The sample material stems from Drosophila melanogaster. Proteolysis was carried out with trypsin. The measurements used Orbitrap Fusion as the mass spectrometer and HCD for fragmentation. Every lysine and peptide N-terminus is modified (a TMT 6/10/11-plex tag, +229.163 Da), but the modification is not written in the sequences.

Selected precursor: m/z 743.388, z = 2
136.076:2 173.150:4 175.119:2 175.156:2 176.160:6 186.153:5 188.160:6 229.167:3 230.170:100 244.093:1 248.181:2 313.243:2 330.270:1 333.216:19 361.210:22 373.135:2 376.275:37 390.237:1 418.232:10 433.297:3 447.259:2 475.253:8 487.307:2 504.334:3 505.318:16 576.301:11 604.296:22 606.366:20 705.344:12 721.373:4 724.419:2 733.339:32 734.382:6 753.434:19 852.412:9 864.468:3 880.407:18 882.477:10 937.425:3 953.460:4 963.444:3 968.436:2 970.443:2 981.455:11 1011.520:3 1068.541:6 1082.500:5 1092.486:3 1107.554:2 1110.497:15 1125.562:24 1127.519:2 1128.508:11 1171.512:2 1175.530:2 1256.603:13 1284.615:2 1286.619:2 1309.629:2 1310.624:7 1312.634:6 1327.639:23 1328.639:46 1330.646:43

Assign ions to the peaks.
y1	376.28
y2	505.32
y3	606.37
y4	753.43
y5	882.48
y6	1011.52
y7	1068.54
y8	1125.56
b1	361.21
b2	418.23
b3	475.25
b4	604.30
b5	733.34
b6	880.41
b7	981.46
b8	1110.50
y2-H2O	487.31
y5-H2O	864.47
y8-H2O	1107.55
b7-H2O	963.44
b8-H2O	1092.49
a1	333.22
a2	390.24
a3	447.26
a4	576.30
a5	705.34
a6	852.41
a7	953.46
a8	1082.50
precursor-H2O²⁺	734.38
int. GGE	244.09
int. GGEE	373.14
whole tag	230.17

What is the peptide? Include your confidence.
MGGEEFTEK (confidence 0.99)

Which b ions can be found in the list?
b1, b2, b3, b4, b5, b6, b7 and b8.